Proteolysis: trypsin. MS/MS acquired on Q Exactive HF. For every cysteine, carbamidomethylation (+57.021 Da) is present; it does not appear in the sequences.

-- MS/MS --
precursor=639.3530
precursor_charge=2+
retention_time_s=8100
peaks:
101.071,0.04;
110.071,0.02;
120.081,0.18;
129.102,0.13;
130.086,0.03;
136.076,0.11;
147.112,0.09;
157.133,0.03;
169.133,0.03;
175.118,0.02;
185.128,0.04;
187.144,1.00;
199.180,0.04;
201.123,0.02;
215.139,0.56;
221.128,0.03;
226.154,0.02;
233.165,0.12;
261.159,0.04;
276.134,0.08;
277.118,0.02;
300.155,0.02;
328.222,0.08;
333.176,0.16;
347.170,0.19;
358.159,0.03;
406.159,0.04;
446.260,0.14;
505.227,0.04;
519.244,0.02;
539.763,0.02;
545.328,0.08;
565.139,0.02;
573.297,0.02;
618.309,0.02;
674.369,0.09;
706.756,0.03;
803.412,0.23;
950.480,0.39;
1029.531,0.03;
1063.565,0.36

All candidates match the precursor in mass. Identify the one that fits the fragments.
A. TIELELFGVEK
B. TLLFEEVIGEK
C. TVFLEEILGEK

B, peptide TLLFEEVIGEK.

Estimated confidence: near certain, 99%
Fragment annotation: 120.08 = immonium F; 129.10 = y1-H2O; 130.09 = y1-NH3; 147.11 = y1; 187.14 = a2; 215.14 = b2; 233.17 = LF-CO internal; 261.16 = LF internal; 277.12 = FE internal; 300.16 = IGE internal; 328.22 = b3; 333.18 = y3; 358.16 = EEV internal; 406.16 = FEE internal; 446.26 = y4; 505.23 = FEEV internal; 519.24 = LFEE internal; 545.33 = y5; 674.37 = y6; 803.41 = y7; 950.48 = y8; 1063.57 = y9